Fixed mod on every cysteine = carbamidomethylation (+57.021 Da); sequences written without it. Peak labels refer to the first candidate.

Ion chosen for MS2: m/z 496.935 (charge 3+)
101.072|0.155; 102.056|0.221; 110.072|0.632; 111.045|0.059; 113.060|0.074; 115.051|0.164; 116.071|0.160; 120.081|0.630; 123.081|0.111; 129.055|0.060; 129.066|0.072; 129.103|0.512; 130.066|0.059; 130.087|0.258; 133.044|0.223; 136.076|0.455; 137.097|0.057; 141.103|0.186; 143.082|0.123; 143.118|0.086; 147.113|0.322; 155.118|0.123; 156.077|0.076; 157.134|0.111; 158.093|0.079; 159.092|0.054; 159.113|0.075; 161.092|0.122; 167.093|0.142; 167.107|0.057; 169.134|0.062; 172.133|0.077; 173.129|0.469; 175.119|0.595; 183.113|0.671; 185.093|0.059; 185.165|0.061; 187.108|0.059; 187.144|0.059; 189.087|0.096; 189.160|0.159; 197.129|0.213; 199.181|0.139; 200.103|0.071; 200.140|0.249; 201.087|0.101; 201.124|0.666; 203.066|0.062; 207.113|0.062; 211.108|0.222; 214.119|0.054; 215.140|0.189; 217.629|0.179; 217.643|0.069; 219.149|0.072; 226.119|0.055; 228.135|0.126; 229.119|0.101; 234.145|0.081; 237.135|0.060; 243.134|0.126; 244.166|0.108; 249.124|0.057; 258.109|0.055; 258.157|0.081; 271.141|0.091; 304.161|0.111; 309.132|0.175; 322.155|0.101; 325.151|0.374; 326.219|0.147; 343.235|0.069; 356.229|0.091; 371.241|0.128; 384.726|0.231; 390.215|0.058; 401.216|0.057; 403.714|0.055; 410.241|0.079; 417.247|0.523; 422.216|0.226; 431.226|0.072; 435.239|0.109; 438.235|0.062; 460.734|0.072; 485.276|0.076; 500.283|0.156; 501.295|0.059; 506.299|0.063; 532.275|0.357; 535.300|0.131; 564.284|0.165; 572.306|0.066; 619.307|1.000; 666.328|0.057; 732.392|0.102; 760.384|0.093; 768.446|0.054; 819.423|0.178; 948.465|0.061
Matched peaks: 175.119 -> y1 +R, 322.155 -> y2 +M[Oxidation], 435.239 -> y3 +I, 564.284 -> y4 +E, 403.714 -> y5^2 +K[GG], 460.734 -> y6^2 +N, 229.119 -> b2 +EV, 158.093 -> y1-17, 258.157 -> y2-64, 371.241 -> y3-64, 500.283 -> y4-64, 211.108 -> b2-18, 325.151 -> b3-18, 438.235 -> b4-18, 102.056 -> a1, 201.124 -> a2
Assignment: EVNLLNK[GG]EIM[Oxidation]R
Assignment confidence: almost certain
Modified residues: a diglycine remnant of ubiquitin on K7 and oxidation on M10
Molecular formula: C62H109N19O21S
Monoisotopic mass: 1487.7766 Da
Intensity explained: 19%
Cleavages seen: 7 of 10
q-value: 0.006
Source protein: Kinetochore-associated protein 1 (KNTC1, P50748)
Protein positions: 853-863
Species: Homo sapiens
Precursor neutral mass: 1487.783 Da

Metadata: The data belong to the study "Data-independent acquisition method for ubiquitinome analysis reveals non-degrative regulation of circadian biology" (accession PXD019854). organism=Homo sapiens. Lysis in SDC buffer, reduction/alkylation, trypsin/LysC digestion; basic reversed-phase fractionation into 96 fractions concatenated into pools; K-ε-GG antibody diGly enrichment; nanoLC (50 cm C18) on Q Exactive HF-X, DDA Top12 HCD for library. Sample details: strain: U2OS; material: cells; treatment: MG132 (proteasome inhibitor); dose: 10 µM; time: 4 h; medium: DMEM with 10% fetal bovine serum; extract: diGly (K-ε-GG) antibody enrichment; fraction: pool P1. The proteins underwent trypsin digestion. Fragmentation used: HCD.